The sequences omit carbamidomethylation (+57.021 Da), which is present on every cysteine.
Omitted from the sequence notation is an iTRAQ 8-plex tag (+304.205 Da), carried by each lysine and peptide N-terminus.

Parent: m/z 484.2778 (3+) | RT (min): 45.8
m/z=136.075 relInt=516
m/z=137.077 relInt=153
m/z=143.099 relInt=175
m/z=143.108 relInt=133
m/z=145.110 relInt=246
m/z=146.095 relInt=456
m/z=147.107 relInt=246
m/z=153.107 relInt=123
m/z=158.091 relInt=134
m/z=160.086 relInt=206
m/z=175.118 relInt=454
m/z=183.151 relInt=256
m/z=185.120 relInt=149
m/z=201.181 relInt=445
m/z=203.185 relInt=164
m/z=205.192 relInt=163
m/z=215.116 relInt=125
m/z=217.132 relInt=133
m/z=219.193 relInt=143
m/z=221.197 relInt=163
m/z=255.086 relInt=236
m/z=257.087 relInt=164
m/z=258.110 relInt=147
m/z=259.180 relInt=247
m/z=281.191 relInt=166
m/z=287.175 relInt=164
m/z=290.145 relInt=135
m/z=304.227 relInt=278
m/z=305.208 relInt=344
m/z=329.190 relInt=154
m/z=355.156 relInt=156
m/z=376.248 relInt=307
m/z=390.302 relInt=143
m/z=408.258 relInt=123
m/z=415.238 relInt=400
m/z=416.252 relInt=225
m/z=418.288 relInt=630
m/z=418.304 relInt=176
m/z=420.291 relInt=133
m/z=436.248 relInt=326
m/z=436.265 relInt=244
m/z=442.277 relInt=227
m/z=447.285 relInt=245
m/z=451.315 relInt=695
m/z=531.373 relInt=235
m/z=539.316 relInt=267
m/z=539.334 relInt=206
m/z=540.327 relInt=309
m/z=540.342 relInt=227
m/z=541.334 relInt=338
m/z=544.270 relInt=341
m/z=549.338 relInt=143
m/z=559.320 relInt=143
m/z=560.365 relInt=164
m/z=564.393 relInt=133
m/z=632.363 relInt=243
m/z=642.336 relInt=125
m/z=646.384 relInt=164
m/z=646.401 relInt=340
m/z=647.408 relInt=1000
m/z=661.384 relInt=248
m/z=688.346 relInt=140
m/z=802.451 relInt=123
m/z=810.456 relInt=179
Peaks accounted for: 175.118 y1, 559.320 y5, 436.248 b1, 549.338 b2, 158.091 y1-NH3, 632.363 b3-H2O, 408.258 a1
Sequences that fit:
#1 MITIEEALAR, very likely
Share of listed intensity explained: 10% | From protein: SAM and SH3 domain-containing protein 1 (Sash1, P59808) | Location: 193-202 | Organism: Mus musculus | Residues whose order the peaks leave open: T3-E5, E6-A9

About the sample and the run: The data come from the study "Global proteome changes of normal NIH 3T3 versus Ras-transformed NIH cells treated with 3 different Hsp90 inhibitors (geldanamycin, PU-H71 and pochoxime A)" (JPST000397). Organism of origin: Mus musculus. Sample details: material: cultured fibroblast cells; time: 24 h treatment; medium: DMEM with 10% fetal bovine serum; mixed in run: normal NIH-3T3 and Ras-transformed NIH-3T3 cells treated with vehicle (DMSO), geldanamycin, PU-H71 or pochoxime A. The digesting enzyme was trypsin. The data come from TripleTOF 5600.